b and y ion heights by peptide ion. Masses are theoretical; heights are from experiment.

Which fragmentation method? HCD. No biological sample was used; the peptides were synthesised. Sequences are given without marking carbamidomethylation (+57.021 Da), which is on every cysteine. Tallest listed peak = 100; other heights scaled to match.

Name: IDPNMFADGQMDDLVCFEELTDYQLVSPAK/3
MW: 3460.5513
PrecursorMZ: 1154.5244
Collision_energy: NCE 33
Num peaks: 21
147.113 27 y1
218.150 11 y2
229.118 17 b2
315.203 40 y3
402.235 100 y4
440.214 7 b4
501.303 10 y5
571.254 13 b5
614.387 14 y6
718.323 22 b6
742.446 7 y7
789.360 12 b7
905.509 12 y8
1020.536 21 y9
1121.584 38 y10
1234.668 19 y11
1363.710 15 y12
1450.561 11 b13
1492.753 16 y13
1563.645 7 b14
1639.821 8 y14

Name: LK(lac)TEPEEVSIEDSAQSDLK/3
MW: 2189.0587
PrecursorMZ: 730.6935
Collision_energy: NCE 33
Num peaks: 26
147.113 18 y1
260.197 18 y2
314.207 31 b2
375.224 11 y3
385.700 8 b6^2+
415.255 14 b3
450.221 12 b7^2+
462.256 27 y4
499.756 3 b8^2+
543.272 4 b9^2+
544.298 39 b4
590.314 16 y5
641.350 5 b5
646.322 1 y12^2+
661.352 18 y6
748.384 29 y7
770.393 30 b6
823.891 1 y15^2+
863.411 65 y8
899.436 49 b7
992.453 100 y9
998.504 5 b8
1085.536 7 b9
1105.537 20 y10
1192.569 39 y11
1291.638 5 y12

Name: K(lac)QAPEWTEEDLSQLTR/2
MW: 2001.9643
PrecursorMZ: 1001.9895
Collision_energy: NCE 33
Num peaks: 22
175.119 8 y1
276.167 3 y2
329.182 74 b2
389.251 6 y3
400.219 63 b3
497.272 3 b4
517.309 5 y4
604.341 14 y5
626.314 10 b5
689.336 2 y11^2+
717.425 27 y6
802.384 9 y13^2+
812.394 2 b6
832.452 16 y7
837.902 9 y14^2+
961.495 21 y8
1090.537 24 y9
1191.585 46 y10
1377.664 33 y11
1506.707 10 y12
1603.760 100 y13
1674.797 31 y14

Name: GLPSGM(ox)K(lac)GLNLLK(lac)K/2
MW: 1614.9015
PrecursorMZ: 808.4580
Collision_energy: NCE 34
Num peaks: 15
147.113 36 y1
171.113 4 b2
347.229 94 y2
460.313 32 y3
465.242 8 b9^2+
522.263 56 b10^2+
573.397 6 y4
578.805 28 b11^2+
687.440 5 y5
759.371 13 b7
929.476 23 b9
1043.519 77 b10
1156.603 62 b11
1269.687 100 b12
1469.803 30 b13

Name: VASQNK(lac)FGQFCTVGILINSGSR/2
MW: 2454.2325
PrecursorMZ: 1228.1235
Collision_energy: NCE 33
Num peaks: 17
171.113 8 b2
175.119 20 y1
258.145 7 b3
262.151 6 y2
319.172 14 y3
406.204 20 y4
500.246 18 b5
520.247 62 y5
633.331 41 y6
700.362 17 b6
746.416 83 y7
847.431 7 b7
859.500 8 y8
916.521 100 y9
1015.589 20 y10
1116.637 26 y11
1608.816 13 y15

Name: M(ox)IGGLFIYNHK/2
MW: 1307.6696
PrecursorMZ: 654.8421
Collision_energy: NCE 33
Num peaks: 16
147.113 21 y1
261.127 34 b2
284.172 29 y2
318.148 20 b3
375.170 18 b4
398.215 34 y3
488.254 7 b5
524.782 6 y9^2+
561.278 41 y4
635.322 6 b6
674.362 21 y5
821.430 45 y6
934.515 9 y7
991.536 23 y8
1048.557 100 y9
1161.641 6 y10

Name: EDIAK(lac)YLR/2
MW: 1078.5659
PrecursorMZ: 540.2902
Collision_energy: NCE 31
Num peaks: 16
175.119 52 y1
245.077 44 b2
288.203 17 y2
315.161 4 b5^2+
326.195 4 y4^2+
358.161 10 b3
361.713 6 y5^2+
418.255 6 y6^2+
429.198 4 b4
451.266 80 y3
453.234 1 b7^2+
629.314 3 b5
651.382 71 y4
722.420 100 y5
835.504 33 y6
950.531 10 y7

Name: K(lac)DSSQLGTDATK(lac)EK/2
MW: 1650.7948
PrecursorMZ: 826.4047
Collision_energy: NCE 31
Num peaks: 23
147.113 17 y1
276.155 14 y2
316.150 52 b2
403.182 50 b3
476.271 19 y3
490.214 10 b4
577.319 17 y4
618.273 19 b5
648.356 12 y5
726.347 1 y13^2+
731.357 16 b6
763.383 12 y6
788.378 3 b7
864.431 23 y7
921.452 100 y8
1004.453 2 b9
1034.536 36 y9
1075.490 1 b10
1162.595 7 y10
1249.627 8 y11
1336.659 16 y12
1376.654 1 b12
1451.686 17 y13

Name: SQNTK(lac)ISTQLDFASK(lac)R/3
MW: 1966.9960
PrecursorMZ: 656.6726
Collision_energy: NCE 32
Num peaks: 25
175.119 57 y1
216.098 44 b2
330.141 17 b3
375.235 14 y2
416.214 15 b7^2+
431.188 22 b4
462.267 28 y3
518.775 1 y8^2+
530.767 13 b9^2+
533.304 66 y4
569.299 1 y9^2+
669.357 1 y11^2+
680.373 70 y5
718.357 1 b12^2+
744.389 41 b6
795.400 100 y6
797.391 15 b14^2+
831.421 12 b7
897.449 5 b15^2+
908.484 31 y7
932.468 3 b8
1036.542 8 y8
1060.527 11 b9
1224.622 2 y10
1288.638 2 b11